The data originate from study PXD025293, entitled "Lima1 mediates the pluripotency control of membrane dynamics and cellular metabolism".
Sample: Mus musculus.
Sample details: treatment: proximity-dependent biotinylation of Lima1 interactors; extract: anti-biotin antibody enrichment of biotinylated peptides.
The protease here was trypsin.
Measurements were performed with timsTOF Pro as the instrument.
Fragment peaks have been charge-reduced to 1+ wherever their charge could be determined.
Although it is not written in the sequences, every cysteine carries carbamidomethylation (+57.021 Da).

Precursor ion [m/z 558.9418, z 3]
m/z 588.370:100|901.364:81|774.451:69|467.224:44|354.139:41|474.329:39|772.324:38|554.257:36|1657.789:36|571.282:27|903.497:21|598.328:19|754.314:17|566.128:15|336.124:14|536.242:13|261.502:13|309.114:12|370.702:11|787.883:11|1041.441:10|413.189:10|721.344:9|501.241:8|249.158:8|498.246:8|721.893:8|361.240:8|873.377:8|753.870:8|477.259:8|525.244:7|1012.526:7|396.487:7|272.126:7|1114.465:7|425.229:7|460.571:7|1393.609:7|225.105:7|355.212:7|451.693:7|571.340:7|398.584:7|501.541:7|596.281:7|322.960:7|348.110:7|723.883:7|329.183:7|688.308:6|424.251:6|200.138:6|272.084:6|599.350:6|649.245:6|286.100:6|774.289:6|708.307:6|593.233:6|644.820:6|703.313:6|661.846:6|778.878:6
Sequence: TDHLSW[+31.9898]EWNLTIK
Confidence in the match: strong, 90%
Mods: dioxidation on W6
Formula: C76H111N19O24
Calculated monoisotopic mass: 1673.8049 Da
Matched intensity: 58%
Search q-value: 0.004
Organism: Mus musculus
Order not fixed by the main ion series: T1-H3, I12-K13
Annotation: int. NLT 329.183 | b3-H2O 336.124 | b3 354.139 | y3 361.240 | b4 467.224 | y4 474.329 | b5-H2O 536.242 | b5 554.257 | y5-NH3 571.340 | y5 588.370 | y9-NH3++ 596.281 | b11++ 708.307 | b6-H2O 754.314 | b6 772.324 | y6 774.451 | y12-NH3++ 778.878 | a7 873.377 | b7 901.364 | y7 903.497